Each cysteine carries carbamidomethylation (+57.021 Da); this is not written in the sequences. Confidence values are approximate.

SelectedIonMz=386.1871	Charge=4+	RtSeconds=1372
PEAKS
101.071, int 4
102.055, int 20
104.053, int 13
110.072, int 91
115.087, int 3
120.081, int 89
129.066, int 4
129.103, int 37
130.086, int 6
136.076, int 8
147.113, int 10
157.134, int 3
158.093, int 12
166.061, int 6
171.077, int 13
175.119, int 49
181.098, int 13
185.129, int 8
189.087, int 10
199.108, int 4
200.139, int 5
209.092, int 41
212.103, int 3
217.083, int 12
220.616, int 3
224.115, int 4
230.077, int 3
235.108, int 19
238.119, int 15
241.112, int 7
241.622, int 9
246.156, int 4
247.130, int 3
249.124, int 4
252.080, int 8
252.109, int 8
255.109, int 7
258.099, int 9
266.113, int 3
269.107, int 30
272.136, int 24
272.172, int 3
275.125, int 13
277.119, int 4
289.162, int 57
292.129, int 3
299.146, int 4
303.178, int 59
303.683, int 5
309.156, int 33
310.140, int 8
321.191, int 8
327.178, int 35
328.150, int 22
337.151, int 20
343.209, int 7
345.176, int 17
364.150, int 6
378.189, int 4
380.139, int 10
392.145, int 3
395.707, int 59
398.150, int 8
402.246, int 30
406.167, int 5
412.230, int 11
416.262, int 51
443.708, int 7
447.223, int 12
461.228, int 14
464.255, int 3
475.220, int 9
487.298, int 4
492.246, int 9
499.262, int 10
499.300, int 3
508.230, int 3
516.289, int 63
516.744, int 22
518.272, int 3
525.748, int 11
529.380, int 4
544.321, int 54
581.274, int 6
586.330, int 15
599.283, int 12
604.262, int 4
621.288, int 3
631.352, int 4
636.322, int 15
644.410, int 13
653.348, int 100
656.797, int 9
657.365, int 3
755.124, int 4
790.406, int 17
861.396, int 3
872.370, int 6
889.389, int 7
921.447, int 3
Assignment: KTDFEMHHNINR
Confidence in the match: 99%
Not ruled out: -
Chemical formula: C65H100N22O20S
Error: -0.8 ppm
Intensity explained: 61%
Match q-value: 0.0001
Protein: Dedicator of cytokinesis protein 10 (DOCK10, Q96BY6)
Species: Homo sapiens
Peak identities:
175.119 y1
289.162 y2
402.246 y3
516.289 y4
653.348 y5
327.178 y5^2+
790.406 y6
395.707 y6^2+
921.447 y7
461.228 y7^2+
525.748 y8^2+
599.283 y9^2+
656.797 y10^2+
345.176 b3
492.246 b4
621.288 b5
889.389 b7
158.093 y1-17
272.136 y2-17
499.262 y4-17
636.322 y5-17
516.744 y8-18^2+
328.150 b3-17
475.220 b4-17
604.262 b5-17
861.396 a7
189.087 internal TD-28
217.083 internal TD
224.115 internal HN-28
241.112 internal MH-28
247.130 internal HH-28
249.124 internal FE-28
252.109 internal HN
269.107 internal MH
275.125 internal HH
277.119 internal FE
364.150 internal TDF
380.139 internal EMH-18
392.145 internal DFE
398.150 internal EMH
406.167 internal MHH
102.055 imm E
104.053 imm M
110.072 imm H
120.081 imm F

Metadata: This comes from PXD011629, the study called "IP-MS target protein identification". Conditions of this sample: material: SDS-PAGE gel band of immunoprecipitate; treatment: immunoprecipitation with monoclonal antibody; extract: antibody pull-down, in-gel digest. Enzymatic digestion was performed using trypsin. How were the ions fragmented? By HCD.